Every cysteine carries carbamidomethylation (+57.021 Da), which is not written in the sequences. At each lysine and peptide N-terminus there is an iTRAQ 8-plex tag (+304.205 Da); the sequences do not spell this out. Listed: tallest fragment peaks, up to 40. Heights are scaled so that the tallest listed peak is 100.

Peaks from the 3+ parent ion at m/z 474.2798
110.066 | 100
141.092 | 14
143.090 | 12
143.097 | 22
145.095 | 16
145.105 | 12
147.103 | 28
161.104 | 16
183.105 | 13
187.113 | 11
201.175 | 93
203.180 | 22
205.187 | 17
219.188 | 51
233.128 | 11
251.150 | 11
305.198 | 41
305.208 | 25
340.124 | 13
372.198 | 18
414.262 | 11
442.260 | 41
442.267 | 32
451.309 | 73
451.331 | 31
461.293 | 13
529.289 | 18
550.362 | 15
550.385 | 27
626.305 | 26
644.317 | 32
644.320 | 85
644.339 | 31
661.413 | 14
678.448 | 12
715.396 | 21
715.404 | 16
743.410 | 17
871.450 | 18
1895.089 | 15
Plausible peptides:
1) HSDVQVK | secure
Modifications: only the fixed ones | Theoretical neutral mass: 1419.8295 Da | Precursor neutral mass: 1419.818 Da
Annotation: 442.267 [b1], 644.339 [b3], 550.385 [y2], 871.450 [b5], 372.198 [b4(2+)], 743.410 [b4], 715.404 [a4], 661.413 [y3-NH3], 678.448 [y3]

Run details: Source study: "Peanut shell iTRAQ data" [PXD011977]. Organism(s): Arachis hypogaea. The sample: run type: fraction series; material: shell; extract: high-pH reversed-phase peptide fraction; itraq channels: mixed treatment conditions. Protein digestion was performed with trypsin. Mass spectrometer used: TripleTOF 5600.